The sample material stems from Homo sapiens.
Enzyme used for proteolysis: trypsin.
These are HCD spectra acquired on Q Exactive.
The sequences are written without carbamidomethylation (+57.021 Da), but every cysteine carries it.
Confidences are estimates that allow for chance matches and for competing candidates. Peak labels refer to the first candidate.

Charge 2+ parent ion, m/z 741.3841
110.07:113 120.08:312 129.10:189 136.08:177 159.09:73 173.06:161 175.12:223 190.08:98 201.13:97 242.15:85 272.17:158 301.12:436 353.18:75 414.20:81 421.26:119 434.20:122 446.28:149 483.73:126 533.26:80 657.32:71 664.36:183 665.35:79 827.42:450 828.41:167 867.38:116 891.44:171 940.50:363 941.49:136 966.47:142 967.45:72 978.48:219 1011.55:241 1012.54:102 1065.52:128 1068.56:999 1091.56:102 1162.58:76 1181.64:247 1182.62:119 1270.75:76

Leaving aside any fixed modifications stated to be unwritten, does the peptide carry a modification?
Modifications to report: none.

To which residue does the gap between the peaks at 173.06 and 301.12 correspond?
That is a gap of 128.06, so it matches glutamine (Q) (residue mass 128.06).

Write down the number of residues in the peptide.
Residue count: 13.

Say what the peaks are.
175.12 (y1 +R); 421.26 (y3 +FV); 827.42 (y6 +YQD); 940.50 (y7 +L); 1011.55 (y8 +A); 1068.56 (y9 +G); 173.06 (b2 +GD); 301.12 (b3 +Q); 414.20 (b4 +L); 242.15 (internal QL); 120.08 (immonium F); 136.08 (immonium Y)

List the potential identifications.
GDQLGALYQDFVR - 99%

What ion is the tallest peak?
The signal at m/z 1068.56 is annotated y9: the last 9 residues (GALYQDFVR), charge 1+.

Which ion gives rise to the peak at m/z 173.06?
m/z 173.06 is assigned as b2, that is, the first 2 residues (GD), charge 1+.